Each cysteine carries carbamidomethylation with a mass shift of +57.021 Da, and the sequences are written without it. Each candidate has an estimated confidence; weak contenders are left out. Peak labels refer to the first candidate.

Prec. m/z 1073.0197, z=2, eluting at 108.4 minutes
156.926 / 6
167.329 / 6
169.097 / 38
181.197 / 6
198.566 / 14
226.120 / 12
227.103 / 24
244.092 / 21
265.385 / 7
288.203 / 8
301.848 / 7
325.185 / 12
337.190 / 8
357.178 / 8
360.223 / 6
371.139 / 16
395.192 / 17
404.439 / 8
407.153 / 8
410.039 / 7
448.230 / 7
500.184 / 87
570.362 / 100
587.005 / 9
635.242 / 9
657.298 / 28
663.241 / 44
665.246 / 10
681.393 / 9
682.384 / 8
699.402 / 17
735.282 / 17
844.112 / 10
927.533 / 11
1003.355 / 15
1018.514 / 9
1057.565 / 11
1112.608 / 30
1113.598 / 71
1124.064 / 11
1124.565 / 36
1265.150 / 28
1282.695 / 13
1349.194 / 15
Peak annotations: 360.223 y3 +NVK | 570.362 y5 +PL | 699.402 y6 +E | 1112.608 y9 +WNI | 1282.695 y11 +GI | 371.139 b3 +CIN[-17.0265] | 500.184 b4 +E | 663.241 b5 +Y | 681.393 y6-H2O | 682.384 y6-NH3 | 325.185 PLN internal | 357.178 NIE internal
Leading candidate: CIN[-17.0265]EYAEGIWNIEPLNVK
Reliability: 40%
Competing matches: -
Observed mass: 2144.025 Da

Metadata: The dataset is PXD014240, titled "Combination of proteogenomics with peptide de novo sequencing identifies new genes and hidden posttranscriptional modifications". The sample under study is from Sordaria macrospora. Experimental condition: strain: R19027 (wild type); genotype: wild type; genome: PRJNA391581; material: mycelium; time: 7 days; medium: BMM liquid medium; method: trypsin digestion, pH 8. The protein sample was treated with trypsin for digestion.